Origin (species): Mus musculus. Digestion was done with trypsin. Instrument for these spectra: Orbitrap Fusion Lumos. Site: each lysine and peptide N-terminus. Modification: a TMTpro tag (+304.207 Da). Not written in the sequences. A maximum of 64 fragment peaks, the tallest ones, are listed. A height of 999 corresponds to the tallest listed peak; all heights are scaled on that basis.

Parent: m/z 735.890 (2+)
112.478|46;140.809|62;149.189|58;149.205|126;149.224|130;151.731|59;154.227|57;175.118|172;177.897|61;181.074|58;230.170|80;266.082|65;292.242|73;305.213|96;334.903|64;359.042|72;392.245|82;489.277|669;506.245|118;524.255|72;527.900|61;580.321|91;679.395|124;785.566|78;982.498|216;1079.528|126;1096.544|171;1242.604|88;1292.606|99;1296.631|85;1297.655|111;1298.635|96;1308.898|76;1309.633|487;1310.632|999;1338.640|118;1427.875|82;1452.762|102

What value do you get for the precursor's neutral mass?
Neutral mass: 1469.765 Da; formula: (m/z − 1.00728) × 2.

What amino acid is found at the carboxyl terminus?
Arginine, R.

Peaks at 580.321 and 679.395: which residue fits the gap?
A gap of 99.074 fits valine (V), residue mass 99.068.

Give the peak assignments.
175.118 is y1, 489.277 is y4, 1079.528 is y10, 392.245 is b1, 580.321 is b3, 679.395 is b4, 982.498 is b7, 1096.544 is b8, 305.213 is intact tag

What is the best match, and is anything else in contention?
* STSVESSNLSR, probability 98%

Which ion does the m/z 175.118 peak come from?
The peak at m/z 175.118 is y1: the last residue (R), charge 1+.

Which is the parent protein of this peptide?
Predicted gene, EG210853 (Zfp947, Q8BIQ6), residues 108 to 118.